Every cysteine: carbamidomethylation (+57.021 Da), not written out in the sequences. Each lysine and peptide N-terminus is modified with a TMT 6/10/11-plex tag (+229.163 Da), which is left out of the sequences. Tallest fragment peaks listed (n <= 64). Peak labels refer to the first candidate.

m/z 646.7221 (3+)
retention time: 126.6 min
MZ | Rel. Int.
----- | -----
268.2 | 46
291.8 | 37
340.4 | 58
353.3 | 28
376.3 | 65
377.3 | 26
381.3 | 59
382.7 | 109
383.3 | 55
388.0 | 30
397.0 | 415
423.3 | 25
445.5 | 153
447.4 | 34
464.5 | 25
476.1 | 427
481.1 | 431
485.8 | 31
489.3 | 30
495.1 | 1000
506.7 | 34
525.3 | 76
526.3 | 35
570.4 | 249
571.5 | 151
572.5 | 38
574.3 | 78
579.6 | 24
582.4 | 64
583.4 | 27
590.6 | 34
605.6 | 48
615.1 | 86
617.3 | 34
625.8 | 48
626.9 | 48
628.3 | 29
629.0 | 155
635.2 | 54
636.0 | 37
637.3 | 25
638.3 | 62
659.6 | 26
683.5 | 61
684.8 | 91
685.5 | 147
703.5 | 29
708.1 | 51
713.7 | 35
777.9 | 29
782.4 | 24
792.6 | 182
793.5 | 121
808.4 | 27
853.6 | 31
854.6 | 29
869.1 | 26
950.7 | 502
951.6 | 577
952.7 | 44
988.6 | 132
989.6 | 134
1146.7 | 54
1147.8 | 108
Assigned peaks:
b6++: 397.0
b7++: 445.5
y9++: 476.1
b8++: 495.1
y5: 570.4
b4: 582.4
b4 isotope: 583.4
y6: 683.5
b12++: 684.8
b6: 792.6
y8: 853.6
y9: 950.7
b8: 988.6
y11: 1146.7
ID: TGHGPLPVPGLLPAVQR
P(correct): 0.99
PTMs: only the fixed ones
Molecular formula: C86[13C]4H149N24[15N]O22
Precursor mass error: +1.6 ppm
Cleavages seen: 7 of 16
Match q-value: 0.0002
Protein: Zinc finger CCCH domain-containing protein 6 (ZC3H6, P61129)
Measured neutral mass: 1937.144 Da
Residues whose order the peaks leave open: T1-G4, P5-L6, G10-L11, P13-R17

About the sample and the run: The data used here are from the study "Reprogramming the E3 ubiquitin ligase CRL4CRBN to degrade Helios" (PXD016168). Material from Homo sapiens was analysed. Sample conditions: run type: fraction series; strain: Jurkat; material: cells; health: T-cell acute lymphoblastic leukemia cell line; time: 4 hours; tmt channels: vehicle (DMSO) x3, ALV1 1 µM, ALV2 1 µM; fraction: 11. For digestion, trypsin was used. Note that the data were acquired on Orbitrap Fusion Lumos with CID fragmentation. Fragments were measured at unit resolution, so match them within 0.5 m/z.